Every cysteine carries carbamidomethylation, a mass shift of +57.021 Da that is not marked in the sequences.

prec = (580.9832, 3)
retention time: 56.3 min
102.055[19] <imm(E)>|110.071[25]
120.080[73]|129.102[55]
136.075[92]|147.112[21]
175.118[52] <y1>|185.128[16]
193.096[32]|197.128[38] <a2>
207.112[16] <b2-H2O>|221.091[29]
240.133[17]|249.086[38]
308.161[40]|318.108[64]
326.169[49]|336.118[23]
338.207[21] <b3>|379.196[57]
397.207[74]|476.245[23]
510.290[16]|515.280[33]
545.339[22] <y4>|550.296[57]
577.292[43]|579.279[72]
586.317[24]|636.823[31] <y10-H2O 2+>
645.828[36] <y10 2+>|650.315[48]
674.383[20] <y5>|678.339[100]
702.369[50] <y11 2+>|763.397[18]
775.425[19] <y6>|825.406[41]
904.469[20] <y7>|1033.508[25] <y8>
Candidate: [Gln->pyro-Glu]-QIILEKEETEELKR [firm, 99%]
Modifications: cyclisation to pyroglutamate on the N-terminus | Chemical formula: C76H129N19O27 | Calculated mass: 1739.9305 Da | Cleavages seen: 8 of 13 | Protein match: X-ray repair cross-complementing protein 6 (XRCC6, P12956) | Position in protein: 326-339 | Observed mass: 1739.928 Da

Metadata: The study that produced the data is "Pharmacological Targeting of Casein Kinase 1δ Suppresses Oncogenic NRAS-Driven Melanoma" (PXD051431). The material is from Homo sapiens. Conditions of this sample: material: cells; treatment: bait: FLAG-S-USP46; extract: tandem affinity purification (anti-FLAG then S-protein). Proteolytic enzyme: trypsin. Fragment spectra were generated by HCD and measured on Q Exactive.